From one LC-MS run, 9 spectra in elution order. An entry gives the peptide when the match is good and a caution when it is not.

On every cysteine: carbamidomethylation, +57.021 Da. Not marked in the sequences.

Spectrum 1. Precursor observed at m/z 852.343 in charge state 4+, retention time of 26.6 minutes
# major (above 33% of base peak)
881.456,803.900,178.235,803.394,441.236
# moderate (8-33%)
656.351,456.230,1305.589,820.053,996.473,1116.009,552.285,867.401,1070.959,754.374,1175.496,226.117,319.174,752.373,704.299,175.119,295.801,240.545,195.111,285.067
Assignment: DAKEMQDKAES(ph)ES(ph)DGQAEETADPQSLHSGR [30%] / DAKEMQDKAES(ph)ESDGQAEET(ph)ADPQSLHSGR [15%] / DAKEMQDKAESES(ph)DGQAEET(ph)ADPQSLHSGR [15%]
Identified fragments under the best match:
175.12 y(1)
319.17 y(3)
456.23 y(4)
656.35 y(6)
881.46 y(8)
441.24 y(8)²⁺
996.47 y(9)
552.29 y(5)-NH3
226.12 int. PQ

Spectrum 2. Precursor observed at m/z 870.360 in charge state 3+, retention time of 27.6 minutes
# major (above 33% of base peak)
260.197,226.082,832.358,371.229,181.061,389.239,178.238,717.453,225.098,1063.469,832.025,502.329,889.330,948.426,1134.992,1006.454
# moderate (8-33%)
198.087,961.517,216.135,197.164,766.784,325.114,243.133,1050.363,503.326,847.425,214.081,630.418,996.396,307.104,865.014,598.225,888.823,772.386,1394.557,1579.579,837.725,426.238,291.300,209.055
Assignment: QNGSNDS(ph)DRYSDNDEDSKIELK [45%] / QNGSNDSDRYS(ph)DNDEDSKIELK [40%]
Identified fragments under the best match:
260.20 y(2)
389.24 y(3)
502.33 y(4)
630.42 y(5)
717.45 y(6)
961.52 y(8)
371.23 y(3)-H2O
948.43 y(16)-H3PO4²⁺
1134.99 y(20)-H3PO4²⁺
225.10 b(2)-H2O
226.08 b(2)-NH3
598.23 b(6)-H2O

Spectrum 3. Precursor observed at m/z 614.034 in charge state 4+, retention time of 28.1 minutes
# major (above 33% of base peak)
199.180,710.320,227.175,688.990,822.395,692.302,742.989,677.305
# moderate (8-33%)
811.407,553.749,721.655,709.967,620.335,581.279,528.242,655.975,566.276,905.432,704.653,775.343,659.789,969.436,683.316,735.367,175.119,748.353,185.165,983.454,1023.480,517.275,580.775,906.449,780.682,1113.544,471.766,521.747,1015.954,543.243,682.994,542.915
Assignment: ILVSSSRPQS(ph)PDHM(ox)SDASISSR [50%] / ILVS(ph)SSRPQSPDHM(ox)SDASISSR [15%] / ILVSS(ph)SRPQSPDHM(ox)SDASISSR [10%] / ILVSSS(ph)RPQSPDHM(ox)SDASISSR [10%]
Identified fragments under the best match:
175.12 y(1)
620.34 y(6)
735.37 y(7)
822.40 y(8)
969.44 y(9)
553.75 y(10)²⁺
659.79 y(12)²⁺
709.97 y(19)³⁺
742.99 y(20)³⁺
780.68 y(21)³⁺
227.18 b(2)
905.43 y(9)-CH4SO
521.75 y(10)-CH4SO²⁺
199.18 a(2)

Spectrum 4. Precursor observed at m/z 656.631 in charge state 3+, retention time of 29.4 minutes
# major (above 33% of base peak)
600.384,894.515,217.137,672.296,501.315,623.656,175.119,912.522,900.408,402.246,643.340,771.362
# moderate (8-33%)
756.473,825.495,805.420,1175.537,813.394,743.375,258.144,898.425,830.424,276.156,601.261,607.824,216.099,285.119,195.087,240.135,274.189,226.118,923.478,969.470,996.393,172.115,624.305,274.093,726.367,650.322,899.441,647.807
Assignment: MIANSLNHDS(ph)PPHTPTR [45%] / MIANS(ph)LNHDSPPHTPTR [10%]
Identified fragments under the best match:
175.12 y(1)
805.42 y(7)
813.39 y(15)-H3PO4²⁺
726.37 b(7)-H2O
217.14 a(2)

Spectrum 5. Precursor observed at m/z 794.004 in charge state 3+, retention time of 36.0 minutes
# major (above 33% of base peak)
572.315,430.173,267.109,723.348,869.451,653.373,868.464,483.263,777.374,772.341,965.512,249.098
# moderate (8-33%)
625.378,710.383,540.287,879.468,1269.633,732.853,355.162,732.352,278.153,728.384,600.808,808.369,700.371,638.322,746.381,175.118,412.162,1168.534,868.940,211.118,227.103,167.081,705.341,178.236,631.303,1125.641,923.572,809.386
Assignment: EHYPVSS(ph)PSS(ph)PSPPAQPGGVSR [25%] / EHYPVSS(ph)PSSPS(ph)PPAQPGGVSR [10%] / EHYPVSSPSS(ph)PS(ph)PPAQPGGVSR [10%] / EHYPVS(ph)SPSS(ph)PSPPAQPGGVSR [10%]
Identified fragments under the best match:
175.12 y(1)
572.32 y(6)
700.37 y(7)
868.46 y(9)
965.51 y(10)
483.26 y(10)²⁺
267.11 b(2)
430.17 b(3)
249.10 b(2)-H2O
412.16 b(3)-H2O

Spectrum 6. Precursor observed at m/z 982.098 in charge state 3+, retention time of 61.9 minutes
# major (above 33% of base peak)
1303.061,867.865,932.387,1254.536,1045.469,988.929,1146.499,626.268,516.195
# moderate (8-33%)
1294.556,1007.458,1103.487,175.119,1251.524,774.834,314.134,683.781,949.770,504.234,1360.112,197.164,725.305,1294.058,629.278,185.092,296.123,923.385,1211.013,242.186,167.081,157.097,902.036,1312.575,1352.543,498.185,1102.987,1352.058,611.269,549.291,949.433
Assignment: KLPSESDLLEGEVT(ph)DEDEEAEMSRR [99%]
Backbone bonds with an ion: 6 of 24
Identified fragments:
175.12 y(1)
549.29 y(4)
1007.46 y(8)
504.23 y(8)²⁺
1251.52 y(10)
626.27 y(10)²⁺
683.78 y(11)²⁺
1352.06 y(23)²⁺
242.19 b(2)
725.31 y(12)-H3PO4²⁺
774.83 y(13)-H3PO4²⁺
867.87 y(15)-H3PO4²⁺
932.39 y(16)-H3PO4²⁺
988.93 y(17)-H3PO4²⁺
1045.47 y(18)-H3PO4²⁺
1102.99 y(19)-H3PO4²⁺
1146.50 y(20)-H3PO4²⁺
1211.01 y(21)-H3PO4²⁺
1254.54 y(22)-H3PO4²⁺
1303.06 y(23)-H3PO4²⁺
949.43 precursor-H3PO4³⁺
157.10 int. PS-CO
167.08 int. PS-H2O
185.09 int. PS
296.12 int. PSE-H2O
314.13 int. PSE
516.20 int. PSESD
629.28 int. PSESDL
949.77 precursor-H3PO4³⁺ isotope
1103.49 y(19)-H3PO4²⁺ isotope

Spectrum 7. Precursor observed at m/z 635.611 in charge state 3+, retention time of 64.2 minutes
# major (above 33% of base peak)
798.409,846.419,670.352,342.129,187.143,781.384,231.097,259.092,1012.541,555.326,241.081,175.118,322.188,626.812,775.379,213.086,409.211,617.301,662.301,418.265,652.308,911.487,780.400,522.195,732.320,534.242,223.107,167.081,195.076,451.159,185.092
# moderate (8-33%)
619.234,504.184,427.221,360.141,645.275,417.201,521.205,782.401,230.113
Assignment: S(ph)YSSPDITQALQEEEK [45%] / SYSS(ph)PDITQALQEEEK [35%] / SYS(ph)SPDITQALQEEEK [10%]
Identified fragments under the best match:
534.24 y(4)
662.30 y(5)
775.38 y(6)
846.42 y(7)
645.28 y(5)-NH3
619.23 b(6)-H3PO4
732.32 b(7)-H3PO4

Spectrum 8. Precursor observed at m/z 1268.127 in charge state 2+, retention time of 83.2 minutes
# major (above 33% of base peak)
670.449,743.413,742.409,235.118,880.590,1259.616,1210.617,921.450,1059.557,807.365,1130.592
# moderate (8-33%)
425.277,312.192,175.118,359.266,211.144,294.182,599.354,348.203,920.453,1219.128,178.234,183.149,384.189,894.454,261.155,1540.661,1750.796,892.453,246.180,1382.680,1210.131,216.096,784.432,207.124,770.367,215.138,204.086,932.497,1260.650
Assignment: QSNVEDSPEKTCS(ph)IPIPTIIVK [35%] / QSNVEDSPEKT(ph)CSIPIPTIIVK [15%] / QS(ph)NVEDSPEKTCSIPIPTIIVK [5%]
Identified fragments under the best match:
246.18 y(2)
359.27 y(3)
670.45 y(6)
880.59 y(8)
216.10 b(2)
1219.13 precursor-H3PO4²⁺
1259.62 precursor-NH3²⁺
294.18 int. IPT-H2O
312.19 int. IPT
425.28 int. IPTI

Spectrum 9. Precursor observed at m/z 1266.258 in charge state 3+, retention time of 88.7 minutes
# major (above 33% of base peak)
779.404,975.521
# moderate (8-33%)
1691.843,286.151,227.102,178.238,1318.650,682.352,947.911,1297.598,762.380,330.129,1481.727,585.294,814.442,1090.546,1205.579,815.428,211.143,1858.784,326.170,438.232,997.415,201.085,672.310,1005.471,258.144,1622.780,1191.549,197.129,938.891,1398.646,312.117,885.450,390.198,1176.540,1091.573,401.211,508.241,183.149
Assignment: RESKEQQEDSS(ph)ATSFSDLPLYLDDPVPPPSPER [20%] / RESKEQQEDS(ph)SATSFSDLPLYLDDPVPPPSPER [20%] / RESKEQQEDSSATS(ph)FSDLPLYLDDPVPPPSPER [15%] / RESKEQQEDSSATSFS(ph)DLPLYLDDPVPPPSPER [15%]
Identified fragments under the best match:
401.21 y(3)
585.29 y(5)
682.35 y(6)
779.40 y(7)
390.20 y(7)²⁺
975.52 y(9)
1090.55 y(10)
1205.58 y(11)
1318.65 y(12)
1481.73 y(13)
1691.84 y(15)
286.15 b(2)
508.24 b(8)²⁺
762.38 y(7)-NH3
947.91 b(17)-H3PO4²⁺
183.15 int. LP-CO
197.13 int. PV
211.14 int. LP
227.10 int. PE
258.14 int. KE
326.17 int. DLP

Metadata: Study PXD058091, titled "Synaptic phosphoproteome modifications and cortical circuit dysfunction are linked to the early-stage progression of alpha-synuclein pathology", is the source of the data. The sample material stems from Mus musculus. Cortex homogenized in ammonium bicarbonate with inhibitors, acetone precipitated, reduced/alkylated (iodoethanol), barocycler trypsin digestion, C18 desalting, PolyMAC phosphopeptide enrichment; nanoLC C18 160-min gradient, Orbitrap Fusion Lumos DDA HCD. Sample details: strain: C57; material: sensorimotor cortex homogenate; treatment: alpha-synuclein preformed fibrils; time: 3 months post-injection; extract: phosphopeptide enrichment (PolyMAC). Digested with trypsin. How were the spectra acquired? On Orbitrap Fusion Lumos, using HCD.